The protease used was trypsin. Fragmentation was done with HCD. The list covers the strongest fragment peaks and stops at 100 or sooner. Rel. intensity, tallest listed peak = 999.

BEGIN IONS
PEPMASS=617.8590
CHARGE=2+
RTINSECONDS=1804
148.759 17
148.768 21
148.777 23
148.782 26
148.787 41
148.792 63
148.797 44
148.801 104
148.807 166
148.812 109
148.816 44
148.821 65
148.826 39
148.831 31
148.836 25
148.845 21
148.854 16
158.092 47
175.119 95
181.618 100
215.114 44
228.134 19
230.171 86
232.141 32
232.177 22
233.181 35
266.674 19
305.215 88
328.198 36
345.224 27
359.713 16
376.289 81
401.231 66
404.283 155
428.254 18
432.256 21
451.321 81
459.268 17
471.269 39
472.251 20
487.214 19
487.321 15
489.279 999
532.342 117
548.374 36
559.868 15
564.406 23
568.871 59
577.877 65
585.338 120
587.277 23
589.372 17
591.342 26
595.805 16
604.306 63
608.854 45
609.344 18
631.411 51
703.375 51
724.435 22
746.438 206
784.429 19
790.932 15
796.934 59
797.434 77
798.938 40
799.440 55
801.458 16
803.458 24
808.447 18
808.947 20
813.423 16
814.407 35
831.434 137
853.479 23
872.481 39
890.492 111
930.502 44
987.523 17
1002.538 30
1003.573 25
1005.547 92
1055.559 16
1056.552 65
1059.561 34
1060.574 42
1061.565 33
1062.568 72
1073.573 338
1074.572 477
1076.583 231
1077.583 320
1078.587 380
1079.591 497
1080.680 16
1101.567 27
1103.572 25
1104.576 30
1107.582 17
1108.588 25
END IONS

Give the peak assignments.
158.092 -> y_1-NH3; 175.119 -> y_1; 215.114 -> y_2-NH3; 232.141 -> y_2; 305.215 -> whole tag; 328.198 -> y_3-NH3; 345.224 -> y_3; 376.289 -> a_1; 404.283 -> b_1; 432.256 -> y_4; 471.269 -> y_5-H2O; 472.251 -> y_5-NH3; 489.279 -> y_5; 532.342 -> b_2; 587.277 -> y_6-NH3; 604.306 -> y_6; 608.854 -> p-H2O++; 609.344 -> p-NH3++; 631.411 -> b_3; 703.375 -> y_7; 746.438 -> b_4; 803.458 -> b_5; 813.423 -> y_8-H2O; 814.407 -> y_8-NH3; 831.434 -> y_8; 872.481 -> b_6-H2O; 890.492 -> b_6; 1003.573 -> b_7

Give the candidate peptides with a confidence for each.
[+304.2071]-VQVDGSIGR, probability 99%

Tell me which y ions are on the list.
y1, y2, y3, y4, y5, y6, y7 and y8.

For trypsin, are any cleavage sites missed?
None.

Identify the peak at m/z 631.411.
m/z 631.411, ion b_3, the first 3 residues (VQV), charge 1+.

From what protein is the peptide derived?
Adenylate cyclase type 9 (Adcy9, P51830), residues 1264 to 1272.